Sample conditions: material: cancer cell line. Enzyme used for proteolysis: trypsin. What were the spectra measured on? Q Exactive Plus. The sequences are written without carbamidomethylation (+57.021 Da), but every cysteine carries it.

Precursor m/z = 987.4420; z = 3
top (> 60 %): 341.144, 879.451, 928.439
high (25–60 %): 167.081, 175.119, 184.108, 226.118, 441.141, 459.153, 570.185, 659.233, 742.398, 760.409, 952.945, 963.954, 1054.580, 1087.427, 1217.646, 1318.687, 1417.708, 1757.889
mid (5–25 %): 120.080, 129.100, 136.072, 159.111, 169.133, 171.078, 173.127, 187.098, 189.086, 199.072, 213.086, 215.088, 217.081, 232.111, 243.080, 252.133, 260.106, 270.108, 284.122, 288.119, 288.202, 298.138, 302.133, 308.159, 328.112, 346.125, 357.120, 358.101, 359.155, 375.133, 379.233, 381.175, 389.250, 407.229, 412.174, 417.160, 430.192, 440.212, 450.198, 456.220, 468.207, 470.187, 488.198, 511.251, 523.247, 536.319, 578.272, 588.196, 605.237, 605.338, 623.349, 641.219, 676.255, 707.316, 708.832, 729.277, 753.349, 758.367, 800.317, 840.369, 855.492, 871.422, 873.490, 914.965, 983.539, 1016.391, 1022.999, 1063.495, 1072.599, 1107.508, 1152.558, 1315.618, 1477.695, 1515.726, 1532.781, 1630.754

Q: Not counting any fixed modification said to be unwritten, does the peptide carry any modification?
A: Yes, namely phosphorylation on S22.

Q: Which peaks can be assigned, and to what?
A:
175.119 → y1 +R
288.202 → y2 +L
389.250 → y3 +T
536.319 → y4 +F
840.369 → y6 +HS(+79.97)
1152.558 → y9 +AQL
1315.618 → y10 +Y
708.832 → y11^2 +T
1515.726 → y12 +V
758.367 → y12^2
1630.754 → y13 +D
928.439 → y15^2 +PQ
963.954 → y16^2 +A
1107.508 → y19^2 +ASE
260.106 → b2 +QM
375.133 → b3 +D
676.255 → b6 +TEA
605.338 → y5-H3PO4
742.398 → y6-H3PO4
412.174 → y6-NH3^2
855.492 → y7-H3PO4
983.539 → y8-H3PO4
1063.495 → y8-H2O
1054.580 → y9-H3PO4
1217.646 → y10-H3PO4
1318.687 → y11-H3PO4
1532.781 → y13-H3PO4
1757.889 → y15-H3PO4
879.451 → y15-H3PO4^2
914.965 → y16-H3PO4^2
1022.999 → y18-H3PO4^2
243.080 → b2-NH3
357.120 → b3-H2O
358.101 → b3-NH3
459.153 → b4-NH3
588.196 → b5-NH3
659.233 → b6-NH3
729.277 → b7-H2O
800.317 → b8-H2O
1016.391 → b10-H2O
1087.427 → b11-H2O
232.111 → a2
189.086 → int(DT-CO)
199.072 → int(DT-H2O)
217.081 → int(DT)
226.118 → int(PQ)
270.108 → int(ASE-H2O)
284.122 → int(TEA-H2O)
288.119 → int(ASE)
298.138 → int(EAP)
302.133 → int(TEA)
328.112 → int(DTE-H2O)
341.144 → int(PQD)
346.125 → int(DTE)
359.155 → int(AASE)
417.160 → int(DTEA)
440.212 → int(PQDV)
120.080 → imm F

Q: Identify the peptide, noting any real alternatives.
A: QMDTEAAASEAPQDVTYAQLHS(+79.97)FTLR
Posterior probability: 0.99

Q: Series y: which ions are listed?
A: y1, y2, y3, y4, y6, y9, y10, y11, y12, y13, y15, y16 and y19.